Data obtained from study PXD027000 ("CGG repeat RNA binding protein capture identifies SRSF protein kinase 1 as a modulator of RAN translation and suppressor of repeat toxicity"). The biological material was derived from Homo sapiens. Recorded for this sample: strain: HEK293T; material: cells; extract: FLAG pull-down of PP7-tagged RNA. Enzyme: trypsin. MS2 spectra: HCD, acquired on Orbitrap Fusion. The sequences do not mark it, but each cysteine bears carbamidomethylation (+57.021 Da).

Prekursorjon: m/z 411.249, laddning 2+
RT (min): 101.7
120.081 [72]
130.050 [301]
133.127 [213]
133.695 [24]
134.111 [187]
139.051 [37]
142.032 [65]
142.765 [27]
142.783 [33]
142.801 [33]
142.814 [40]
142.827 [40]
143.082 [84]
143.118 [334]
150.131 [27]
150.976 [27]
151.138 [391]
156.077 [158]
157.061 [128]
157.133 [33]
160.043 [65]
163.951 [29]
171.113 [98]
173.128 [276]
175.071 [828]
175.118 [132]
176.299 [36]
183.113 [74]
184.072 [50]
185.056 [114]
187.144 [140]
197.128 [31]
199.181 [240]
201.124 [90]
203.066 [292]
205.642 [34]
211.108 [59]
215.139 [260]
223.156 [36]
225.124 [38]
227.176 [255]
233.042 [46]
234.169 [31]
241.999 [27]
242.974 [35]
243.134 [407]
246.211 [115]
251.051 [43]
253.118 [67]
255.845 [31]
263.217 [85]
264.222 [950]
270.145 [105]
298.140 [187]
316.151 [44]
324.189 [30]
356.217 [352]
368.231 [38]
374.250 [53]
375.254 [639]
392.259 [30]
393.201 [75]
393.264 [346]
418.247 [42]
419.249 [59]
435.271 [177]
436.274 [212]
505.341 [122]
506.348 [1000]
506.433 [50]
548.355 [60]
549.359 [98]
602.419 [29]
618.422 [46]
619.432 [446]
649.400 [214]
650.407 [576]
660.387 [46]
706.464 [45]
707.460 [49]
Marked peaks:
- 151.138: y1
- 264.222: y2
- 393.264: y3
- 506.348: y4
- 619.432: y5
- 706.464: y6
- 203.066: b2
- 316.151: b3
- 133.127: y1-18
- 134.111: y1-17
- 246.211: y2-18
- 375.254: y3-18
- 185.056: b2-18
- 298.140: b3-18
- 175.071: a2
- 173.128: SL-28 internal
- 183.113: SL-18 internal
- 199.181: LI-28 internal
- 201.124: SL internal
- 215.139: IE-28 internal
- 225.124: IE-18 internal
- 227.176: LI internal
- 243.134: IE internal
- 356.217: LIE internal
ID: DSLIELK[Label:2H(4)] (99%)
Formula: C36H60[2H]4N8O13 | Calculated mass: 820.4844 Da | Bonds covered: 6 of 6 | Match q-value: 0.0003 | Protein match: THO complex subunit 2 (THOC2, Q8NI27) | Organism: Homo sapiens | Neutral mass: 820.483 Da | Residues whose order the peaks leave open: none